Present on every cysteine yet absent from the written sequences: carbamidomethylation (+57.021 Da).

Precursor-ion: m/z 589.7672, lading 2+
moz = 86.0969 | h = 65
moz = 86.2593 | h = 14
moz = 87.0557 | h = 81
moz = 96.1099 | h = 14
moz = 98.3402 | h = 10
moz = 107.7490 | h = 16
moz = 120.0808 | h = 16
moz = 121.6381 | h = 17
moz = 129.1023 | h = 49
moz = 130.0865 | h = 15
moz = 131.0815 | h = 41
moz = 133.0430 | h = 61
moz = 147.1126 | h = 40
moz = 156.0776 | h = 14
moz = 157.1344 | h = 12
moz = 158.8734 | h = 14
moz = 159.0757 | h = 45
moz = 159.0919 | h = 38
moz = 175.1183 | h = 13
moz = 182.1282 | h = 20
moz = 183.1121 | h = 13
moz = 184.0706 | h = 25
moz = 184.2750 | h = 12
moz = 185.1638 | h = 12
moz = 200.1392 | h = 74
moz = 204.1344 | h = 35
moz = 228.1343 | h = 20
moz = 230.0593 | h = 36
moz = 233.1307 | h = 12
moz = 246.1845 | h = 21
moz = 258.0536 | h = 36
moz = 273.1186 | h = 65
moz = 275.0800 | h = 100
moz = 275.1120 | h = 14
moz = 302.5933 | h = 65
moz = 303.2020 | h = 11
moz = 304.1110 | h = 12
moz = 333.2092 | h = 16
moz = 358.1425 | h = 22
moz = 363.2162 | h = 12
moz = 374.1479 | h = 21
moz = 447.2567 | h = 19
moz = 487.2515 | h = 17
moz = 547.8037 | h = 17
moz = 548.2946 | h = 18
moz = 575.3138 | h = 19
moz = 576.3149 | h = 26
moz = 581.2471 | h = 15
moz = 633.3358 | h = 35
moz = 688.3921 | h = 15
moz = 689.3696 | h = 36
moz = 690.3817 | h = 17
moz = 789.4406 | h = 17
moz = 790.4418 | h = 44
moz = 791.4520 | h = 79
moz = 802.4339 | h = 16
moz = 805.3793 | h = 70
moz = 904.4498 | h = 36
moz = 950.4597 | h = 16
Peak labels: 87.06 (immonium N), 129.10 (y1-H2O), 130.09 (y1-NH3), 133.04 (a1), 147.11 (y1), 159.09 (immonium W), 246.18 (y2), 258.05 (b2-NH3), 275.08 (b2), 333.21 (y3), 374.15 (b3), 447.26 (y4), 581.25 (parent-NH3^2), 633.34 (y5), 805.38 (y7), 904.45 (y8)
Rank 1: CNVGDWNSVK
Confidence in the match: 0.99
Modifications: only the fixed ones; Chemical formula: C49H75N15O17S; Monoisotopic mass: 1177.5186 Da; Share of listed intensity explained: 38%; Source protein: L-xylulose reductase (ASPBRDRAFT_46084, A0A1L9UB81); Location: 118-127; Order not fixed by the main ion series: C1-N2, G4-D5

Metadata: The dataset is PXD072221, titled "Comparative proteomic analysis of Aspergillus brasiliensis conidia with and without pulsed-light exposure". Origin (species): Aspergillus brasiliensis CBS 101740. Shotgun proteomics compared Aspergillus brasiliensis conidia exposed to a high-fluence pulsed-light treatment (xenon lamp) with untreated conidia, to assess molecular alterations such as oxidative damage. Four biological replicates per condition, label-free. Sample details: strain: CBS 101740; material: conidia; treatment: untreated control; dose: 0 J/cm2. Protease used: trypsin. Instrument: Q Exactive HF.